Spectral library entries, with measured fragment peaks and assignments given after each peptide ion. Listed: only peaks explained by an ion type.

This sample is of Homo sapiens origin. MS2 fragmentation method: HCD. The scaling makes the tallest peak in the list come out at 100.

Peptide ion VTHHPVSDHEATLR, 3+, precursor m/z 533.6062
110.072	100	imm(H)
158.093	2	y1-NH3
169.134	20	int(PV-CO)
173.129	7	a2
175.119	15	y1
197.129	7	int(PV)
201.124	3	b2
235.119	9	int(HP)
239.114	12	int(TH)
247.131	9	int(HH-CO)
267.109	3	int(HE)
271.177	3	y2-NH3
275.126	18	int(HH)
320.172	9	b3-H2O
338.183	14	b3
358.164	3	int(THH-H2O)
363.699	9	y6 2+
376.173	6	int(THH)
389.252	4	y3
399.188	5	int(PVSD)
421.214	5	y7 2+
447.247	8	a4
455.724	3	y8-H2O 2+
460.288	26	y4
464.729	10	y8 2+
466.900	3	y12 3+
475.242	8	b4
514.263	6	y9 2+
536.247	6	int(PVSDH)
553.784	6	y10-H2O 2+
562.789	26	y10 2+
571.320	3	y5-H2O
589.331	25	y5
622.314	13	y11-H2O 2+
631.318	4	y11 2+
631.821	6	y11 2+ 13C
665.291	3	int(PVSDHE)
726.390	21	y6
841.417	4	y7
873.419	3	b8
910.439	3	y8-H2O
928.450	22	y8
1027.516	7	y9
1124.571	16	y10
Est. probability: 99%

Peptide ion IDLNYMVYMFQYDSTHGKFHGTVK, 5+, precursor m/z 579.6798
101.071	6	imm(Q)
104.053	45	imm(M)
110.071	10	imm(H)
120.081	73	imm(F)
129.102	14	y1-H2O
130.087	6	y1-NH3
136.076	100	imm(Y)
147.113	8	y1
201.124	9	a2
228.134	6	int(LN)
229.118	8	b2
235.144	12	int(VY-CO)
263.139	10	int(VY)
267.116	34	int(YM-CO)
276.134	17	int(FQ)
278.114	6	int(NY)
295.111	17	int(YM)
343.161	9	int(DLN)
391.196	6	int(LNY)
404.249	7	y4
456.247	9	b4
505.782	6	y9 2+
506.223	17	int(DLNY)
584.621	10	y15 3+
591.313	7	y11-NH3 2+
599.822	14	y11 2+
619.307	22	b5
657.331	18	y12 2+
688.378	8	y6
729.851	8	y13-H2O 2+
736.330	8	b18 3+
738.865	49	y13 2+
750.349	10	b6
793.890	9	y14-H2O 2+
794.385	29	y14-NH3 2+
802.895	23	y14 2+
832.390	6	b7-NH3
849.418	8	b7
873.499	10	y8
876.431	44	y15 2+
876.931	54	y15 2+ 13C
941.949	15	y16 2+
1010.565	6	y9
Est. probability: 99%